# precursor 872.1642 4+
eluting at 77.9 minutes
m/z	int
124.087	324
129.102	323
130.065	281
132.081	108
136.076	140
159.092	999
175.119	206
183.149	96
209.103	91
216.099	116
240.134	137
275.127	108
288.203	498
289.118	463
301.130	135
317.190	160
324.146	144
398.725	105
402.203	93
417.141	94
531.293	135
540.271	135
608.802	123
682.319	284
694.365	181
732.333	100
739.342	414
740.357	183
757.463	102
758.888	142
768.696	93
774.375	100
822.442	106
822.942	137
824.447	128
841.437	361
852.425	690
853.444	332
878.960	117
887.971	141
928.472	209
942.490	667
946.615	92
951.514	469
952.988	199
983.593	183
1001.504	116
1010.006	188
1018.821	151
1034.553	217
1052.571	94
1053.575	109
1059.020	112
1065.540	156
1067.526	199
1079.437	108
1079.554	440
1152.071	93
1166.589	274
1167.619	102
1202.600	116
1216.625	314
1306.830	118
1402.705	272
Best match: [+42.0106]-YPIEHGIVTNWDDMEKIWHHTFYNELR - 0.90
Formula: C161H225N41O45S
Fragment annotation: imm. W 159.092, b7 852.425, y2 288.203, b6 739.342, y6 841.437, b5 682.319, b10 1166.589, y1 175.119, y5 694.365, imm. Y 136.076, y4 531.293, y8^2 540.271, y9^2 608.802, internal WDD 417.141

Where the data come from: The sample under study is from Homo sapiens. Cleavage enzyme: trypsin. Acquired with HCD fragmentation.